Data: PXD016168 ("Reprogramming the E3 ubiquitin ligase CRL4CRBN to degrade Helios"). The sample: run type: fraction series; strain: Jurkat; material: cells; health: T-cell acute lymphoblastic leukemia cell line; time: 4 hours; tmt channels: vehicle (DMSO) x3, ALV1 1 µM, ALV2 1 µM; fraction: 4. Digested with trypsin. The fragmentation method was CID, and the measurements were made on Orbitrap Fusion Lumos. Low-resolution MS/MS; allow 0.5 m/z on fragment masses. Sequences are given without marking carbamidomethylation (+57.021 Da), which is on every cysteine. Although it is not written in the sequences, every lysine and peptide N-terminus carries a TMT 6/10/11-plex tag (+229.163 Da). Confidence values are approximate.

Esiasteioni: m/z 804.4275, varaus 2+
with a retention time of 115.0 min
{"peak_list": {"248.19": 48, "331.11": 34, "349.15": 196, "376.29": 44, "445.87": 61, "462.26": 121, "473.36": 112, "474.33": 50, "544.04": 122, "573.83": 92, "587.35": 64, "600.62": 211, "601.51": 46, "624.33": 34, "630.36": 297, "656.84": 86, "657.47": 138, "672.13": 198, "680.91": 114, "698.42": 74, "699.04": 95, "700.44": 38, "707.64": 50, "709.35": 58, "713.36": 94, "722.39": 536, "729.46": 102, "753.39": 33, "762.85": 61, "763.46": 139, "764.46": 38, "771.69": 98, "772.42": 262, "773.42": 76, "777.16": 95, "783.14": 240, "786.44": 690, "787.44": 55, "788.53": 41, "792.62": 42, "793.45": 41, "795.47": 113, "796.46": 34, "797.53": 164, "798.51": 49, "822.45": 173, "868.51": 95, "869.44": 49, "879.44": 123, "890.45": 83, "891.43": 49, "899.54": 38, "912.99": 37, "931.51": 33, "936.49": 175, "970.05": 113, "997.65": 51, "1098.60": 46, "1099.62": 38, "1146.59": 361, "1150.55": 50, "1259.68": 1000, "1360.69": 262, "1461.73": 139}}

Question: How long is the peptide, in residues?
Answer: 14 residues.

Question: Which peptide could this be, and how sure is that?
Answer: GSYGDLGGPIITTQ (99%)

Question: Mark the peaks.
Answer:
- 248.19: y2
- 349.15: y3
- 462.26: y4
- 729.46: y7
- 786.44: y8
- 899.54: y9
- 709.35: b5
- 822.45: b6
- 879.44: b7
- 936.49: b8
- 1146.59: b10
- 1259.68: b11
- 1360.69: b12
- 1461.73: b13
- 331.11: y3-H2O
- 997.65: y10-NH3
- 795.47: precursor-H2O++
- 787.44: y8 13C

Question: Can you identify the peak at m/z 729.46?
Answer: For m/z 729.46, the assignment is y7: the last 7 residues (GPIITTQ), charge 1+.

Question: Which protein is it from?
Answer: Heterogeneous nuclear ribonucleoprotein K (HNRNPK, P61978), residues 378 to 391.